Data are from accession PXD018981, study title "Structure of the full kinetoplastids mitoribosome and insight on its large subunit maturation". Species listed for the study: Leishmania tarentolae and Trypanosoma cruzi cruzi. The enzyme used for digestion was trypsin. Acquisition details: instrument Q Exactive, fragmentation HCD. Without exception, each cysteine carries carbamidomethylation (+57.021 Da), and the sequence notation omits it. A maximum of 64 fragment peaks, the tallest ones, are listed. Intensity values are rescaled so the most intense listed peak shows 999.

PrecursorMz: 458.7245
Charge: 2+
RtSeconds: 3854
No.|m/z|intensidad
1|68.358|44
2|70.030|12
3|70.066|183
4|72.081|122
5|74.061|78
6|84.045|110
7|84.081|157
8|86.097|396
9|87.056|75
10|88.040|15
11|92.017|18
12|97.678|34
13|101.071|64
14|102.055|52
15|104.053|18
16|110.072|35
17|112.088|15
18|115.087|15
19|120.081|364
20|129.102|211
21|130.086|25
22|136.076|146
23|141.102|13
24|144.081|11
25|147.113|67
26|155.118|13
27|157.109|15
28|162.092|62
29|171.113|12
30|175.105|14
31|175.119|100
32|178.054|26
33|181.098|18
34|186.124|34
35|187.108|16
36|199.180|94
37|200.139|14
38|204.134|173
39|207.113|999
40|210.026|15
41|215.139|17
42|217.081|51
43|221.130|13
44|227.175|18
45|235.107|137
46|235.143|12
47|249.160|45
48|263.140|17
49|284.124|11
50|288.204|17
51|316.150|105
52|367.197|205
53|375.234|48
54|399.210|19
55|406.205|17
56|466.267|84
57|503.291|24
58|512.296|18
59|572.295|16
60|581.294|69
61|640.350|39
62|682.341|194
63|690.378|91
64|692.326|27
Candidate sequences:
* SFTDVYGK 0.99
PTMs: none; Chemical formula: C42H61N9O14; Calculated monoisotopic mass: 915.4338 Da; Precursor mass error: +0.7 ppm; Intensity explained: 64%; Backbone bonds with an ion: 6 of 7; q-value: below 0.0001; From protein: Major vault protein (LtaPh_0500700, A0A640KE01); Protein's organism: Leishmania tarentolae; Neutral mass: 915.434 Da; Residues the ladder does not order: S1-F2
Identified fragments: 72.081 Imm-V; 74.061 Imm-T; 84.081 Imm-K-17; 88.040 Imm-D; 120.081 Imm-F; 129.102 y1-18; 130.086 y1-17; 136.076 Imm-Y; 147.113 y1; 186.124 y2-18; 187.108 y2-17; 204.134 y2; 207.113 a2; 217.081 internal TD; 235.107 b2; 235.143 internal VY-28; 263.140 internal VY; 316.150 internal TDV; 367.197 y3; 406.205 y7-18^2; 466.267 y4; 581.294 y5; 682.341 y6